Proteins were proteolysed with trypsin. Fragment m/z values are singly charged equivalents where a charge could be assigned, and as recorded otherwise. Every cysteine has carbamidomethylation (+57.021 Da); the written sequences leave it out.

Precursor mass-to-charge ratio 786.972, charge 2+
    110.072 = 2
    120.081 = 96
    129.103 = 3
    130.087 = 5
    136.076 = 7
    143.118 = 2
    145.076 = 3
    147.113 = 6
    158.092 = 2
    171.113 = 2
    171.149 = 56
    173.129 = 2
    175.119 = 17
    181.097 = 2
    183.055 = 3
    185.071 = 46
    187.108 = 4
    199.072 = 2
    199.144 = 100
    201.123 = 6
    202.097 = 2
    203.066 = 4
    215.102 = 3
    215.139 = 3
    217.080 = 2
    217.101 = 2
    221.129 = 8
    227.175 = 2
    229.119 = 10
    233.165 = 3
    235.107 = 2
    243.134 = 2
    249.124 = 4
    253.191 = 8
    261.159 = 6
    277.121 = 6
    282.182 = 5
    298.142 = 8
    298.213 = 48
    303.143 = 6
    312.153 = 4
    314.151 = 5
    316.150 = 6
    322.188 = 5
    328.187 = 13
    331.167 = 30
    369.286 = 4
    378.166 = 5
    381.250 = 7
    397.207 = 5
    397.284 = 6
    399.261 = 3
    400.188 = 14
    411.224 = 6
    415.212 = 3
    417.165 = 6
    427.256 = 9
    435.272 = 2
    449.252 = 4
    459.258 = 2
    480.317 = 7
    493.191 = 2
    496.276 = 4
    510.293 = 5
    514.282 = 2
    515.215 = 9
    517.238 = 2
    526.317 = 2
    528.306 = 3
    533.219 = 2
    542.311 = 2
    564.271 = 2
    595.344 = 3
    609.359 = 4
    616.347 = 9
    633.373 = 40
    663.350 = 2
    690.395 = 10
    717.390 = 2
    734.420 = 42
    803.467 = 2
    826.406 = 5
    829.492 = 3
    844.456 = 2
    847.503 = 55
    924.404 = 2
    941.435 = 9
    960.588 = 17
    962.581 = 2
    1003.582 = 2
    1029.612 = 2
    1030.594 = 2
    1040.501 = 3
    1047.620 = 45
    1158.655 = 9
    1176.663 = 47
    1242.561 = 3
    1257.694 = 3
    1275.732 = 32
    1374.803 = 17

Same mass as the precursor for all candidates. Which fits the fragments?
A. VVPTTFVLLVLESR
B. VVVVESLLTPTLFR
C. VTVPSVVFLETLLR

Answer: B
The b and y ion matches total 3 for A, 14 for B and 3 for C.

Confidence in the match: confident
Fragment assignments: 175.12 is y1 | 322.19 is y2 | 435.27 is y3 | 633.37 is y5 | 734.42 is y6 | 847.50 is y7 | 960.59 is y8 | 1047.62 is y9 | 1176.66 is y10 | 1275.73 is y11 | 1374.80 is y12 | 199.14 is b2 | 298.21 is b3 | 397.28 is b4 | 158.09 is y1-NH3 | 616.35 is y5-NH3 | 717.39 is y6-NH3 | 829.49 is y7-H2O | 1029.61 is y9-H2O | 1030.59 is y9-NH3 | 1158.66 is y10-H2O | 595.34 is b6-H2O | 171.15 is a2 | 369.29 is a4 | 173.13 is internal SL-CO | 201.12 is internal SL | 215.14 is internal LT | 227.18 is internal LL | 229.12 is internal VE | 233.17 is internal LF-CO | 261.16 is internal LF | 298.14 is internal VES-H2O | 316.15 is internal VES | 328.19 is internal VVE | 427.26 is internal VVVE | 459.26 is internal PTLF | 120.08 is imm F